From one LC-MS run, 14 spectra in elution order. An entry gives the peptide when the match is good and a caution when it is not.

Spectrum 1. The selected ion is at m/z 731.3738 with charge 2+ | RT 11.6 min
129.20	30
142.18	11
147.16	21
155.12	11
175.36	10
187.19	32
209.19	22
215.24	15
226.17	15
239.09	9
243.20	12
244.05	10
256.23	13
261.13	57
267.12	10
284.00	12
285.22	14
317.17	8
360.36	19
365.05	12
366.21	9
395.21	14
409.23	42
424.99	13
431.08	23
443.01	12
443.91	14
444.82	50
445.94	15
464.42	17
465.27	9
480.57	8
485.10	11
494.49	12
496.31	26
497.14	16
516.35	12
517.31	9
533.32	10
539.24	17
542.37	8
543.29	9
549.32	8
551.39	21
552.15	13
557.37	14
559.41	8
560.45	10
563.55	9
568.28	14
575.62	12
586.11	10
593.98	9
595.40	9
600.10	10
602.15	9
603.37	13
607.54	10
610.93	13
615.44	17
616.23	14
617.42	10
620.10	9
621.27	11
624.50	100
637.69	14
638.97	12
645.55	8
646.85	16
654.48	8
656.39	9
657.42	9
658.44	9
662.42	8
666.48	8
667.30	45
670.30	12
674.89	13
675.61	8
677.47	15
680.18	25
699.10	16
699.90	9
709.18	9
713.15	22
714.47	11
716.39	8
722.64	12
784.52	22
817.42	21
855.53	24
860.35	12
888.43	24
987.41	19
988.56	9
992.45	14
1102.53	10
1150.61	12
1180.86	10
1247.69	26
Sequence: ITPGTHASEHAVNK 0.99
Peak annotations: 624.50 is y12^2; 261.13 is y2; 187.19 is a2; 129.20 is y1-H2O; 1247.69 is y12; 855.53 is y8; 784.52 is y7; 147.16 is y1; 551.39 is y5-NH3; 360.36 is y3; 215.24 is b2; 568.28 is y5; 992.45 is y9; 722.64 is prec-H2O^2; 243.20 is y2-H2O; 1150.61 is y11; 1102.53 is b11; 607.54 is b6

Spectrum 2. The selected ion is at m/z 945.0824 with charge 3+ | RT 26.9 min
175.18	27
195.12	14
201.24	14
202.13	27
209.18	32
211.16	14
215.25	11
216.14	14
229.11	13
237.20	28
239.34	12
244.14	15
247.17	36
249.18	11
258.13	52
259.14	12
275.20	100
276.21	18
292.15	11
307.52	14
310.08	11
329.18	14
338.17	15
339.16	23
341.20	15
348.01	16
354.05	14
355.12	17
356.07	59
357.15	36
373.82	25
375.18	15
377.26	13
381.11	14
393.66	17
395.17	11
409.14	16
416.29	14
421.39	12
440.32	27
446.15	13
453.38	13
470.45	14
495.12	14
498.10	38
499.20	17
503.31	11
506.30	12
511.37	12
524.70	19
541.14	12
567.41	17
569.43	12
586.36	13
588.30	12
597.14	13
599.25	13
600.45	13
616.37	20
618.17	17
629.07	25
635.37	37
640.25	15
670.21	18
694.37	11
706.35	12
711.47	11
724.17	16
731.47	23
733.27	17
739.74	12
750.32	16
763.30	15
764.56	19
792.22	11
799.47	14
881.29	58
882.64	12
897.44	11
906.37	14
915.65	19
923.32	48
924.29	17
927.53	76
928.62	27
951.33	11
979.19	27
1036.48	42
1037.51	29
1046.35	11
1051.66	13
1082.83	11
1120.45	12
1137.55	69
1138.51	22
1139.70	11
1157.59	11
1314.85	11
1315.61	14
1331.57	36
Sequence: HHVELDQQNGEVDGHTIC[Carbamidomethyl]QHC[Carbamidomethyl]YR as its M+1 isotope 0.95
Peak annotations: 275.20 is b2; 1137.55 is y8; 923.32 is y6; 1036.48 is y7; 498.10 is y3; 635.37 is y4; 1331.57 is y10; 247.17 is a2; 1037.51 is y7 isotope; 175.18 is y1; 731.47 is b6; 1138.51 is y8 isotope; 616.37 is b5; 924.29 is y6 isotope; 724.17 is y11^2; 338.17 is y2; 763.30 is y5; 906.37 is y6-NH3; 1051.66 is y17^2; 503.31 is b4

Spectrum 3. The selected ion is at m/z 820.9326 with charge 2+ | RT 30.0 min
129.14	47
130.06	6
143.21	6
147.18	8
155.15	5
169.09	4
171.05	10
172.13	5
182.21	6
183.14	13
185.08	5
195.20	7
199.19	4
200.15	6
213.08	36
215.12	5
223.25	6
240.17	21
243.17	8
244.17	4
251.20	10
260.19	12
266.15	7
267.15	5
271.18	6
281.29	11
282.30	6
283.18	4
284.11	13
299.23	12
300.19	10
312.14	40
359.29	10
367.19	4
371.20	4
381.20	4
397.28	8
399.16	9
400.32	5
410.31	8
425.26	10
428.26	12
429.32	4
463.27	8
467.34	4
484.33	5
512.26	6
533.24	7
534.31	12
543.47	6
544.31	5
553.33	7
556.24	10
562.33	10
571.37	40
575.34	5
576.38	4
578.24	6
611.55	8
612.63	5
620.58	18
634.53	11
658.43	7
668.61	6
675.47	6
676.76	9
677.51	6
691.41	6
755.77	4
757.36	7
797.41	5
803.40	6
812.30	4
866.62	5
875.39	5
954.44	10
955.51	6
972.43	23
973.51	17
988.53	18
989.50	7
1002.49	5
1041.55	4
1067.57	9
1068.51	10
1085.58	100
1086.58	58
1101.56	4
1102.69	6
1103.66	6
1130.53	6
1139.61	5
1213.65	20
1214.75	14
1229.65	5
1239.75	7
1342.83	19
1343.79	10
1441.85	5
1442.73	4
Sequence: KAVEKPPQTEHIEL + a sodium ion in place of a proton (+21.982 Da) (site open) 0.90
Peak annotations: 1085.58 is y9; 1086.58 is y9 isotope; 1213.65 is y10; 1342.83 is y11; 988.53 is y8; 1214.75 is y10 isotope; 183.14 is b2-NH3; 299.23 is b3; 428.26 is b4; 534.31 is y9-H2O^2; 634.53 is b11^2; 281.29 is b3-H2O; 1343.79 is y11 isotope; 556.24 is b5; 1068.51 is y9-NH3; 1067.57 is y9-H2O; 410.31 is b4-H2O; 243.17 is y2-H2O; 989.50 is y8 isotope; 182.21 is b2-H2O; 200.15 is b2; 271.18 is a3; 1130.53 is b10; 1441.85 is y12; 429.32 is b4 isotope; 1442.73 is y12 isotope

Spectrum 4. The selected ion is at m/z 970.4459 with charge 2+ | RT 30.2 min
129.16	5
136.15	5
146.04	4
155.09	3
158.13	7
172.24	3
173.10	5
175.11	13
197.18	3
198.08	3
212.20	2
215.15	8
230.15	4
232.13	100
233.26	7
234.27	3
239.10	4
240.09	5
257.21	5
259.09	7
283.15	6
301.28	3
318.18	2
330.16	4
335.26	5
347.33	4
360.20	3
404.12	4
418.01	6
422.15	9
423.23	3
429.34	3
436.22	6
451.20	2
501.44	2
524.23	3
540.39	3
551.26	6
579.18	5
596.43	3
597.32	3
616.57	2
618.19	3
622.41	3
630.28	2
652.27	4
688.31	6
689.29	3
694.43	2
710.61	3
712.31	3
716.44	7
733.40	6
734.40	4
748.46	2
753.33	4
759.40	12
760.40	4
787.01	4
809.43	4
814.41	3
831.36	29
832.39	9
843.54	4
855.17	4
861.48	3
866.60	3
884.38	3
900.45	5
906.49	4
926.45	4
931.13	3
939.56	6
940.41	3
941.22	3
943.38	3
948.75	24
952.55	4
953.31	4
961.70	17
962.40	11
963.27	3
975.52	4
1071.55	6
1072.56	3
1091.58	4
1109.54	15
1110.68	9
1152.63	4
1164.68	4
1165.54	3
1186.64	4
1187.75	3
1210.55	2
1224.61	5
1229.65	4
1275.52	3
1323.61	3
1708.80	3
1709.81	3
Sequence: unknown

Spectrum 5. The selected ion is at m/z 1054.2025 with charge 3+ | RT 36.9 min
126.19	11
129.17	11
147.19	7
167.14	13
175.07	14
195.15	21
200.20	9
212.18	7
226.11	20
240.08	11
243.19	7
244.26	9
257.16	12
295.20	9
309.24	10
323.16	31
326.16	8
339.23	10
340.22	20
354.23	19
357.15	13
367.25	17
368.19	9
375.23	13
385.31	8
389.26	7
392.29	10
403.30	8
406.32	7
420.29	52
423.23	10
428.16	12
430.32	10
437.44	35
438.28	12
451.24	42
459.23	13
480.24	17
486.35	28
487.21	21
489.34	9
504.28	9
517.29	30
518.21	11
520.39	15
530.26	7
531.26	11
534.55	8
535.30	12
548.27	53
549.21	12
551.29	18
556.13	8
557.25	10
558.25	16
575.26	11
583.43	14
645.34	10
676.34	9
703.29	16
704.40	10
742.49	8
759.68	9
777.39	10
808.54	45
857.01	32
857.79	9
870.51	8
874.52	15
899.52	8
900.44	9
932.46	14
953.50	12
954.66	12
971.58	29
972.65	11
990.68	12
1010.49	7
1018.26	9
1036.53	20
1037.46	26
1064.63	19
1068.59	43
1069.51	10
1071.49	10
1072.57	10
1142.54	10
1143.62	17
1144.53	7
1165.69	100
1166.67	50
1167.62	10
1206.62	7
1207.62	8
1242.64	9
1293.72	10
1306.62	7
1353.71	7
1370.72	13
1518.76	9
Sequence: QQQPPPQQPPPPQPPPQQPPPPPSYSPAR 0.99
Peak annotations: 1165.69 is y11; 1166.67 is y11 isotope; 808.54 is y15^2; 1068.59 is y10; 857.01 is y16^2; 971.58 is y9; 486.35 is y9^2; 367.25 is b3-H2O; 874.52 is y8; 932.46 is b8; 583.43 is y11^2; 175.07 is y1; 257.16 is b2; 953.50 is y9-H2O; 972.65 is y9 isotope; 240.08 is b2-NH3; 575.26 is y5-H2O; 1069.51 is y10 isotope; 1293.72 is y12; 777.39 is y7; 430.32 is y4; 1518.76 is y14; 1018.26 is y19^2; 676.34 is b6; 385.31 is b3; 870.51 is b16^2; 326.16 is y3-NH3; 389.26 is y7^2; 1206.62 is b11-NH3

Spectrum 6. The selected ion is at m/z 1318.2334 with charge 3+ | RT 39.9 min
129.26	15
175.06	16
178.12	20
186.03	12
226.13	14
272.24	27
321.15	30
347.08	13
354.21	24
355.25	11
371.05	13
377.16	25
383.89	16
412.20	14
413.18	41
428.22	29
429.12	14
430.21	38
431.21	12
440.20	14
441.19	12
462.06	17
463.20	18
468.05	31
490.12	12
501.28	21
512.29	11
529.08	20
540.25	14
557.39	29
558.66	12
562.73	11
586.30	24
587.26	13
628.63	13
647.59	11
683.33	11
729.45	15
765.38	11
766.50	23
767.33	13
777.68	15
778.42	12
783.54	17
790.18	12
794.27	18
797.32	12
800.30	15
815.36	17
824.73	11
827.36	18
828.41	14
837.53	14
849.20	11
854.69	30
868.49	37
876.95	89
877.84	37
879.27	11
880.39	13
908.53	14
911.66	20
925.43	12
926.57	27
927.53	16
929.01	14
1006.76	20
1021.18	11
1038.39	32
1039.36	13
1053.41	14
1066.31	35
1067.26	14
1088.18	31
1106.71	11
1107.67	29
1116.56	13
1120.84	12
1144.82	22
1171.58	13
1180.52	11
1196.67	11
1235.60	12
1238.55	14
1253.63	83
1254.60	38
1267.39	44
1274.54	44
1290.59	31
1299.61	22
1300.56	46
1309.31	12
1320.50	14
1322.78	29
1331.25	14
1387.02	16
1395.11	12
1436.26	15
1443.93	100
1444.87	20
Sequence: C[Carbamidomethyl]C[Carbamidomethyl]FC[Carbamidomethyl]GEDHPQQGSTLYC[Carbamidomethyl]VPTSTNQAQAAPEERPR as its M+1 isotope 0.99
Peak annotations: 1443.93 is y26^2; 876.95 is y16^2; 1274.54 is b10-NH3; 1267.39 is y23^2; 1066.31 is b8; 1088.18 is y19^2; 468.05 is b3; 854.69 is y7; 321.15 is b2; 557.39 is y4; 428.22 is y3; 926.57 is y17^2; 272.24 is y2; 1144.82 is y20^2; 1006.76 is y18^2; 783.54 is y6; 175.06 is y1; 1238.55 is y22^2; 908.53 is y8-NH3; 1331.25 is y24^2; 440.20 is a3; 837.53 is y7-NH3; 1067.26 is b8 isotope; 1053.41 is y9; 1395.11 is y25^2; 925.43 is y8

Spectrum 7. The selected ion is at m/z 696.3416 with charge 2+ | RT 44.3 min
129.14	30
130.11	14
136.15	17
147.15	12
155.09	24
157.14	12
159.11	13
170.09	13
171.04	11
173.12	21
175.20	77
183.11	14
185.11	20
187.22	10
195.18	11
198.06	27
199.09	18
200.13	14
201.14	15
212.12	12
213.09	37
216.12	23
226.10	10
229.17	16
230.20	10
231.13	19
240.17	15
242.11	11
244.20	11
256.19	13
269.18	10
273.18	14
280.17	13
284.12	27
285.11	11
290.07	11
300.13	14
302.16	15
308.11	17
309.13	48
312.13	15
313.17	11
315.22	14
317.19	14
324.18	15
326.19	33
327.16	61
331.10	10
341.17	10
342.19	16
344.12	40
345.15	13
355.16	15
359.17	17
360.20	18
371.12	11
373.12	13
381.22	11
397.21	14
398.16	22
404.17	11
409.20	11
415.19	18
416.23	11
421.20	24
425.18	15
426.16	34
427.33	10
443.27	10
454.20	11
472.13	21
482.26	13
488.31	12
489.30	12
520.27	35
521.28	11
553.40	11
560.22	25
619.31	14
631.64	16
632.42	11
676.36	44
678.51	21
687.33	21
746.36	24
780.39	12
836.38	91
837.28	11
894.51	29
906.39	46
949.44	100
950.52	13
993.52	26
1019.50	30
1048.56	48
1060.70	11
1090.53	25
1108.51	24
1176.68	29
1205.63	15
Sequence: QSQVLC[Carbamidomethyl]GVVMDR 0.99
Peak annotations: 949.44 is y8; 836.38 is y7; 175.20 is y1; 327.16 is b3-NH3; 1048.56 is y9; 676.36 is y6; 344.12 is b3; 520.27 is y4; 426.16 is b4-NH3; 326.19 is b3-H2O; 1176.68 is y10; 198.06 is b2-H2O; 421.20 is y3; 216.12 is b2; 687.33 is prec-H2O^2; 425.18 is b4-H2O; 619.31 is y5; 273.18 is y2-NH3; 950.52 is y8 isotope; 157.14 is y1-H2O; 521.28 is y4 isotope; 404.17 is y3-NH3; 837.28 is y7 isotope; 290.07 is y2; 427.33 is b4-NH3 isotope; 443.27 is b4

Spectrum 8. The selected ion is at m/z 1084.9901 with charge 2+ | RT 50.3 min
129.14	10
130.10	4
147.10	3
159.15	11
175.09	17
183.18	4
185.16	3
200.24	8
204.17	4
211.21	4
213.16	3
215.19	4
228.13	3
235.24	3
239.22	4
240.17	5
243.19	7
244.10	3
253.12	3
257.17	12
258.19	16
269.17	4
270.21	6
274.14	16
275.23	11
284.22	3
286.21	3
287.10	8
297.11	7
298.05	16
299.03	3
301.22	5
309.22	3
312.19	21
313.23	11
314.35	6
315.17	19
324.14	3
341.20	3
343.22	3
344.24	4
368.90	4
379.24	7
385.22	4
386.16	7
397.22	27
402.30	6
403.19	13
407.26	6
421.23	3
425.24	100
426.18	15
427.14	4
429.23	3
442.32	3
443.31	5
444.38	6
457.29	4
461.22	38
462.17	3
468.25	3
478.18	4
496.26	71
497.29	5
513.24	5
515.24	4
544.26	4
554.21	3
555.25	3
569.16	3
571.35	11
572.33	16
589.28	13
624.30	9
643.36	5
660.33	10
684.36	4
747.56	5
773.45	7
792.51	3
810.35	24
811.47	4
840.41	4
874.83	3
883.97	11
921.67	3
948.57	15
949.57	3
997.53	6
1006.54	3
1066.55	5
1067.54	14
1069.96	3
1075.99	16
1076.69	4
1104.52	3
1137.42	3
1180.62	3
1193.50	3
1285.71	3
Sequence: SADESGQALLAAGHYASDEVR + a sodium ion in place of a proton (+21.982 Da) (site open) 0.45; AIEEQWSGNESFREHGHR 0.15
More than one sequence is compatible with the scan.
Peak annotations under the best match: 425.24 is b4; 397.22 is a4; 175.09 is y1; 274.14 is b3 or y2; 1075.99 is prec-H2O^2; 426.18 is b4 isotope; 948.57 is y18^2 or b19^2; 403.19 is y3; 257.17 is y2-NH3; 159.15 is b2; 883.97 is b18^2; 385.22 is y3-H2O; 1104.52 is y10; 1193.50 is b13; 569.16 is b6

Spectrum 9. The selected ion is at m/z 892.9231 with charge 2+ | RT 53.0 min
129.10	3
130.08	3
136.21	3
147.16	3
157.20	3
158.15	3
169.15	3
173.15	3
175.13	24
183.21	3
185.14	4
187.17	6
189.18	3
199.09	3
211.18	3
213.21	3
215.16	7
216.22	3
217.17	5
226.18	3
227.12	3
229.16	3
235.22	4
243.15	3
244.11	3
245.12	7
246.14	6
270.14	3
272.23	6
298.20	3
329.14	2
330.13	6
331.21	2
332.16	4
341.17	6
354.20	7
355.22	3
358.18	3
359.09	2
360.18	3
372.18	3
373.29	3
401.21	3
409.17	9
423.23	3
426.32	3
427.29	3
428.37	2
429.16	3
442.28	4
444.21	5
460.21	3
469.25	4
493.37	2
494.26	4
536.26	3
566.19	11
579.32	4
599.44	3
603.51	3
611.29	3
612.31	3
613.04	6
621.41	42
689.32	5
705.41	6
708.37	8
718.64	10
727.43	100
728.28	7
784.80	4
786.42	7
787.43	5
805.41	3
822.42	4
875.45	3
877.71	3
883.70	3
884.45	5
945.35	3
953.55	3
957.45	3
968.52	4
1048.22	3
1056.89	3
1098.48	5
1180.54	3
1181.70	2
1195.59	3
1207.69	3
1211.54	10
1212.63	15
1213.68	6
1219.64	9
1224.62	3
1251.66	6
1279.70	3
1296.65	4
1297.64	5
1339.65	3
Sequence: SEDPDQQYLILNTAR with a sodium ion in place of a proton (+21.982 Da); the site is not settled 0.90
Peak annotations: 727.43 is y12^2; 175.13 is y1; 566.19 is b5; 1211.54 is b10; 718.64 is y12-H2O^2; 1219.64 is y10; 246.14 is y2; 217.17 is b2; 444.21 is y4-NH3; 1098.48 is b9; 822.42 is b7; 1296.65 is a11; 332.16 is b3; 189.18 is a2; 429.16 is b4; 199.09 is b2-H2O; 1339.65 is y11-NH3; 229.16 is y2-NH3; 401.21 is a4

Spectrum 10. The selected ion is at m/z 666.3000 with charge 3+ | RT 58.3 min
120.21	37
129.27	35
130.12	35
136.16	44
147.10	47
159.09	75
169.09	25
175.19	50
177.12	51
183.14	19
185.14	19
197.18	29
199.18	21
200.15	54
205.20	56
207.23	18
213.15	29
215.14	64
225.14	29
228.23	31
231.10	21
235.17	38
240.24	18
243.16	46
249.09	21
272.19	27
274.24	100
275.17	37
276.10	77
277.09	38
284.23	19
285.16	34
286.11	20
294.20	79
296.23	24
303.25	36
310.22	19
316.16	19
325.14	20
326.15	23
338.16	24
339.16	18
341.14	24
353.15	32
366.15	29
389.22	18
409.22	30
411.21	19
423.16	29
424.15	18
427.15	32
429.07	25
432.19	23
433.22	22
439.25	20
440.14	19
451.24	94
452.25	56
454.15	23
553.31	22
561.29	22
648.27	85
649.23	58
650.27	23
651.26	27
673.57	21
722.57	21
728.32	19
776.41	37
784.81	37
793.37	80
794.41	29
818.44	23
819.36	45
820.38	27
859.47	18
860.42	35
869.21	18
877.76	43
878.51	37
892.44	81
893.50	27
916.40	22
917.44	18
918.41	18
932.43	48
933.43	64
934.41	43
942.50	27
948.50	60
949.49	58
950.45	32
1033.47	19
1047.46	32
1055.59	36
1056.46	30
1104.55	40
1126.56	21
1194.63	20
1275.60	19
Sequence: IEWLESHQDADIEDFK and a sodium ion in place of a proton (+21.982 Da), position not fixed by the fragments 0.90
Peak annotations: 294.20 is y2; 276.10 is y2-H2O; 159.09 is Imm-W; 215.14 is a2; 147.10 is y1; 243.16 is b2; 877.76 is y14^2; 120.21 is Imm-F; 784.81 is y13^2; 409.22 is y3; 225.14 is b2-H2O; 651.26 is y5; 942.50 is y15^2; 429.07 is b3; 326.15 is y5^2; 728.32 is y12^2; 411.21 is b3-H2O; 859.47 is y7

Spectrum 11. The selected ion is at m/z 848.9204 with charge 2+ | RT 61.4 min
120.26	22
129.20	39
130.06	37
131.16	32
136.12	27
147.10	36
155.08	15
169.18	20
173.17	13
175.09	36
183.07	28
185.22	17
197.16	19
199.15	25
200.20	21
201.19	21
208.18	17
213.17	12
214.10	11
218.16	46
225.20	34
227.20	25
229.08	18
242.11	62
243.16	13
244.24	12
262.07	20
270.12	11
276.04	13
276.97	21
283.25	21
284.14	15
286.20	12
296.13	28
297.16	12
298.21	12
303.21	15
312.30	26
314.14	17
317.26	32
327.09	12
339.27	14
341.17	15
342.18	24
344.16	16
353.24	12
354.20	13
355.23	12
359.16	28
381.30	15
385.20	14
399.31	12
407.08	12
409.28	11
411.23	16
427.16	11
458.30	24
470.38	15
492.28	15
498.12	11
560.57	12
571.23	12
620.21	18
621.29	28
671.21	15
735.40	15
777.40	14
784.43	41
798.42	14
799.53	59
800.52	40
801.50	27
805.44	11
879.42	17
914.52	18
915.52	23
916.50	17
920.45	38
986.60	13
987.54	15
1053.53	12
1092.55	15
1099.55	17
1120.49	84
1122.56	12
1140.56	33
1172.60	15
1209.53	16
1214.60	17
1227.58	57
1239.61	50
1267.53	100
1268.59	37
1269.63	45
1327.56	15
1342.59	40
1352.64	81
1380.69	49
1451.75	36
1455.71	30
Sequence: LQLDSPEDAEFIVAK and a sodium ion in place of a proton (+21.982 Da), position not fixed by the fragments 0.90
Peak annotations: 1267.53 is b11; 1120.49 is b10; 242.11 is b2; 1227.58 is y11; 1380.69 is b12; 218.16 is y2; 1342.59 is y12; 129.20 is y1-H2O; 920.45 is b8; 1268.59 is b11 isotope; 147.10 is y1; 225.20 is b2-NH3; 1140.56 is y10; 317.26 is y3; 1455.71 is y13; 914.52 is y8; 470.38 is b4; 777.40 is y7; 355.23 is b3; 1122.56 is y10-H2O

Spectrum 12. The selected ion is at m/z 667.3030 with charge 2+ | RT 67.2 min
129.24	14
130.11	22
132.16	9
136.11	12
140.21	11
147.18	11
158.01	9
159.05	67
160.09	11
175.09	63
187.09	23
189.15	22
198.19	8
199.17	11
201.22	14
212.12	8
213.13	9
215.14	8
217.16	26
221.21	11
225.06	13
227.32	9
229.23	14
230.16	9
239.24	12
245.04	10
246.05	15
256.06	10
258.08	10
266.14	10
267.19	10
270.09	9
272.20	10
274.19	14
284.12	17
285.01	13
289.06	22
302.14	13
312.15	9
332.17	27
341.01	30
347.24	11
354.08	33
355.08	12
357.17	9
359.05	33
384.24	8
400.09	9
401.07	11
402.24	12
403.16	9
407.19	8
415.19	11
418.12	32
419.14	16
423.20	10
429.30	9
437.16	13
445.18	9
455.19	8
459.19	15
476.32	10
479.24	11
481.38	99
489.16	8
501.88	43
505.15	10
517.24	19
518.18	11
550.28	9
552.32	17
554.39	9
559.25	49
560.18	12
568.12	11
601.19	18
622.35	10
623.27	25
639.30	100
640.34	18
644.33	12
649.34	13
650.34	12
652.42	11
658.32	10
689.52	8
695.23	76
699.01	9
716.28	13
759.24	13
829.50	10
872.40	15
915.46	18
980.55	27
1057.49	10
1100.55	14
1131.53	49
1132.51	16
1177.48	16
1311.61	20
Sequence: SEDLLDYGPFR + a sodium ion in place of a proton (+21.982 Da) (site open) 0.90
Peak annotations: 639.30 is y5; 695.23 is b6; 175.09 is y1; 559.25 is y9^2; 354.08 is b3; 980.55 is y8; 217.16 is b2; 189.15 is a2; 640.34 is y5 isotope; 459.19 is y4-NH3; 136.11 is Imm-Y; 402.24 is y3-NH3; 355.08 is b3 isotope; 658.32 is prec-H2O^2; 476.32 is y4

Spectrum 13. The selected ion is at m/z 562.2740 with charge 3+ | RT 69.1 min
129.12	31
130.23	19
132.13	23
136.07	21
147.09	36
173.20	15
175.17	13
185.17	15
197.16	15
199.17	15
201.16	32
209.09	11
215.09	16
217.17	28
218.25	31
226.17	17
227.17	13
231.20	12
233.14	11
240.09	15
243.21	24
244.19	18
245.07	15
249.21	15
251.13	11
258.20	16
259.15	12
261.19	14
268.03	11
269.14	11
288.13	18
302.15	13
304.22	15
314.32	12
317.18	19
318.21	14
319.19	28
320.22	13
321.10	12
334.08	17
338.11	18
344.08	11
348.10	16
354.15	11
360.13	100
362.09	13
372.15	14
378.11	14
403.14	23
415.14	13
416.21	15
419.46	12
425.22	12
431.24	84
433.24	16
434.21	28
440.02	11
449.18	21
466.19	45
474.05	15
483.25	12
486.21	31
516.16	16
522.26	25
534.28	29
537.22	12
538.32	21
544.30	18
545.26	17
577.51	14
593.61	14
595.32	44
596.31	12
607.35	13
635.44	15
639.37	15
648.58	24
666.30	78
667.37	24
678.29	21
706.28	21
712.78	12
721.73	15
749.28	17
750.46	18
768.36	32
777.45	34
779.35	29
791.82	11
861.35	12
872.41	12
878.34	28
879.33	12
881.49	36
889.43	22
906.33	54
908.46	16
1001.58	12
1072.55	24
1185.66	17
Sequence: no confident match

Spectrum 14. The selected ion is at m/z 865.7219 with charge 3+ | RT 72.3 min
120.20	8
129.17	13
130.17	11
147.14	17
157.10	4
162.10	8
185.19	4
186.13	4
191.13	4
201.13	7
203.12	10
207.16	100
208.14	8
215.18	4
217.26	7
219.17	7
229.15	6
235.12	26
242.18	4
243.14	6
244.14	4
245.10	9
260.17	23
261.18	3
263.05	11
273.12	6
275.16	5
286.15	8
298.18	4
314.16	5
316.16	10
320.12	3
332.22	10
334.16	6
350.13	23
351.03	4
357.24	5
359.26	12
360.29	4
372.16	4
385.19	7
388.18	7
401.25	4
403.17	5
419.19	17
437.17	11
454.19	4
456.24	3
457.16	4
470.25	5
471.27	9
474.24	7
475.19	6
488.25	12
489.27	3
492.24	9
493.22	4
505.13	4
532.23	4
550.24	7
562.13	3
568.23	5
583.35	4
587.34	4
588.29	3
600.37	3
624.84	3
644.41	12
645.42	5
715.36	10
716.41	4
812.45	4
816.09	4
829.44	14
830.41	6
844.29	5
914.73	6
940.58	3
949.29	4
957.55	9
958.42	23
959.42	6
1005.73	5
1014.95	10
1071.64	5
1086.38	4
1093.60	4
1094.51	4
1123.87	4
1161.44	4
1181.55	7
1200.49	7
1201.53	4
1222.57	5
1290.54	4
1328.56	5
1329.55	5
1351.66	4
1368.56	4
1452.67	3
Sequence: SFDSMISTNC[Carbamidomethyl]TEELENAGVEVLK and a sodium ion in place of a proton (+21.982 Da), position not fixed by the fragments 0.90
Peak annotations: 207.16 is a2; 235.12 is b2; 260.17 is y2; 958.42 is y9 or y17^2; 350.13 is b3; 147.14 is y1; 419.19 is b4-H2O; 829.44 is y8; 129.17 is y1-H2O; 359.26 is y3; 644.41 is y6; 488.25 is y4; 437.17 is b4; 715.36 is y7; 1014.95 is y18^2; 245.10 is y4^2; 471.27 is y4-NH3; 492.24 is b9^2; 120.20 is Imm-F; 550.24 is b5-H2O; 830.41 is y8 isotope; 243.14 is y2-NH3; 1071.64 is y10; 568.23 is b5; 645.42 is y6 isotope; 470.25 is y4-H2O; 242.18 is y2-H2O; 716.41 is y7 isotope; 587.34 is y5; 351.03 is b3 isotope; 360.29 is y3 isotope; 1351.66 is y12; 812.45 is y8-NH3; 1452.67 is y13; 489.27 is y4 isotope

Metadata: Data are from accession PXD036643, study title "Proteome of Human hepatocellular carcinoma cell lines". The sample was prepared from Homo sapiens. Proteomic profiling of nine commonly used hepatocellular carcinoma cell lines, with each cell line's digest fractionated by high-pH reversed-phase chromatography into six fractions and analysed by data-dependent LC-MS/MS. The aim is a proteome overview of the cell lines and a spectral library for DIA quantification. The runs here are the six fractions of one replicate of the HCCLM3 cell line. Sample details: run type: fraction series; strain: HCCLM3; material: cultured cells; health: hepatocellular carcinoma; medium: DMEM with 10% fetal bovine serum; extract: whole-cell lysate tryptic peptides, high-pH reversed-phase fractionated; fraction: 3. Protease: trypsin. Tandem mass spectra were obtained on Q Exactive HF by means of HCD fragmentation. The fragment scans are low resolution (about ±0.5 m/z).